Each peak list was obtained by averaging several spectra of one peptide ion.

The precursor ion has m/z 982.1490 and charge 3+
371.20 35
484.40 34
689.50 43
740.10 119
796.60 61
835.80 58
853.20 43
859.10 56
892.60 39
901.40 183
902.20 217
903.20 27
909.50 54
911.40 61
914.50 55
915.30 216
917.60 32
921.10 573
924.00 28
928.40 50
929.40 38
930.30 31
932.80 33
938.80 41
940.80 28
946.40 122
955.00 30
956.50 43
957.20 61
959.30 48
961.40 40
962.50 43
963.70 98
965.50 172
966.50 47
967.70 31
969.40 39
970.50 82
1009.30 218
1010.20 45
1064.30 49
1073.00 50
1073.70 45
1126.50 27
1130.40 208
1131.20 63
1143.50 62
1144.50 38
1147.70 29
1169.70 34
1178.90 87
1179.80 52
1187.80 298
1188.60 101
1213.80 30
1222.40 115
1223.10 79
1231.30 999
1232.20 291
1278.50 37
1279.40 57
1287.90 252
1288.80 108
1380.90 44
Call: ALWLSDNQSQPLLTFQTDVDHTTGEK 0.99
Mods: none
Chemical formula: C129H198N34O45
Calculated monoisotopic mass: 2943.4250 Da
Intensity explained: 57%
Bond coverage: 11 of 25
Residues the ladder does not order: A1-L2, P11-L12, T14-K26
Peak labels:
m/z 1231.30: y22 2+
m/z 921.10: y24 3+
m/z 1187.80: y21 2+
m/z 1287.90: y23 2+
m/z 1009.30: y18 2+
m/z 1130.40: y20 2+
m/z 901.40: y16 2+
m/z 965.50: y17 2+
m/z 740.10: y13 2+
m/z 963.70: b17-H2O 2+
m/z 1178.90: y21-H2O 2+ or y21-NH3 2+
m/z 1143.50: b10
m/z 911.40: b8-NH3
m/z 796.60: y14 2+
m/z 1073.00: y19 2+
m/z 928.40: b8
m/z 1380.90: y24 2+
m/z 1144.50: b10 M+1
m/z 371.20: b3
m/z 484.40: b4
m/z 1126.50: b10-NH3

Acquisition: Sample from Rattus norvegicus. Frag. method: CID. Fragment tolerance: 0.5 m/z.